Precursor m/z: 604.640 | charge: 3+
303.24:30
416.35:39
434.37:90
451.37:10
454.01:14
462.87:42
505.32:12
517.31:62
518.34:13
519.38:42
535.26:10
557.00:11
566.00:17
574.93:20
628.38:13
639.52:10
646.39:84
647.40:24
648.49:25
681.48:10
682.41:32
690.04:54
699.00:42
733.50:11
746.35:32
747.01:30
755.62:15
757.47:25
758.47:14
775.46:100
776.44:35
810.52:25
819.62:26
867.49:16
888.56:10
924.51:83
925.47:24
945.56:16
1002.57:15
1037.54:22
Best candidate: (itraq8)-ETM(ox)QGGLEETLQR
Match confidence: 99%
PTMs: an iTRAQ 8-plex tag on the N-terminus and oxidation on M3
Calculated mass: 1810.9038 Da
Explained intensity: 94%
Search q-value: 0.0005
Precursor neutral mass: 1810.898 Da
Peaks accounted for: 303.24 (y2), 416.35 (y3), 434.37 (b1), 454.01 (b6-H2O++), 462.87 (b6++), 517.31 (y4), 518.34 (y4 isotope), 519.38 (b7++), 535.26 (b2), 557.00 (y10-H2O++), 566.00 (y10++), 574.93 (b8-H2O++), 628.38 (y5-H2O), 639.52 (y11++ or b9-H2O++), 646.39 (y5), 647.40 (y5 isotope), 648.49 (b9++), 682.41 (b3), 690.04 (y12++), 699.00 (b10++), 746.35 (b11-H2O++), 755.62 (b11++), 757.47 (y6-H2O), 758.47 (y6-H2O isotope), 775.46 (y6), 776.44 (y6 isotope), 810.52 (b4 or b12-H2O++), 819.62 (b12++), 867.49 (b5), 888.56 (y7), 924.51 (b6), 925.47 (b6 isotope), 945.56 (y8), 1002.57 (y9), 1037.54 (b7)

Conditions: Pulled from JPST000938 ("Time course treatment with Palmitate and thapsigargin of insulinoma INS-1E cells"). Sample source (organism): Rattus rattus. Recorded for this sample: material: INS-1E insulinoma cells; strain: INS-1E. Digestion: trypsin. Fragmentation was carried out by CID, with LTQ Orbitrap Velos as the instrument. Expect fragment mass errors of up to 0.5 m/z.